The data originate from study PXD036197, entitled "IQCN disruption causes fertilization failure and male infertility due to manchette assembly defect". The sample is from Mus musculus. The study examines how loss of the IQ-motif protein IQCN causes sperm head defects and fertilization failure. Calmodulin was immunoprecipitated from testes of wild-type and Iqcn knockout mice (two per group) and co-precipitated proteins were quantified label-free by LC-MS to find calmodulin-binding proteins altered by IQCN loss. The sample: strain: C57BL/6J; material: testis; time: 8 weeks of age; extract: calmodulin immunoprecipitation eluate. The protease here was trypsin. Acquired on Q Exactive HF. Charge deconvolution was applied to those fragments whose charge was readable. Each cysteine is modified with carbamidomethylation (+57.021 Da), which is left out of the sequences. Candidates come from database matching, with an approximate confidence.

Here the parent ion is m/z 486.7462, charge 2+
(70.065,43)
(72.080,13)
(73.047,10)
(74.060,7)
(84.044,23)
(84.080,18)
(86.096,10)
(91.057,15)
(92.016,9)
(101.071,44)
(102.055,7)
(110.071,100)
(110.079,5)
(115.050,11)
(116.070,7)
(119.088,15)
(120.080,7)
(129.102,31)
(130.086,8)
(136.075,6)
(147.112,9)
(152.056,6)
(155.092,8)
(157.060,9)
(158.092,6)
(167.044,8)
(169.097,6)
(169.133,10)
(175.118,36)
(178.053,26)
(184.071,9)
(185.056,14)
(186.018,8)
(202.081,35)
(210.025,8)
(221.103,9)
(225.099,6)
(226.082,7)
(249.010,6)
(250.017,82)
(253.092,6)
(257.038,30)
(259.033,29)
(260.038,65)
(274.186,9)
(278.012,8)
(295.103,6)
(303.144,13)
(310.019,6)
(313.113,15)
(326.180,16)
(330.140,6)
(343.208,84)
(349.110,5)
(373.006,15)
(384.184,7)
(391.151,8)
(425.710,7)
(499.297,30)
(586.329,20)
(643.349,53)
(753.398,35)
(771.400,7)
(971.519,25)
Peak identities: 175.118: y(1) +R, 343.208: y(3) +PA, 499.297: y(5) +GV, 586.329: y(6) +S, 643.349: y(7) +G, 202.081: b(2) +SN, 330.140: b(3) +Q, 158.092: y(1)-NH3, 326.180: y(3)-NH3, 753.398: y(8)-H2O, 184.071: b(2)-H2O, 185.056: b(2)-NH3, 313.113: b(3)-NH3, 70.065: immonium P, 72.080: immonium V, 84.044: immonium Q-NH3, 101.071: immonium Q
Leading candidate: SNQGSGVPAR
Confidence: 99%
Monoisotopic mass: 971.4785 Da
Mass error: -0.6 ppm
Backbone bonds with an ion: 6 of 9
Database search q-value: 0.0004
Residues whose order the peaks leave open: S1-N2, G6-V7, P8-A9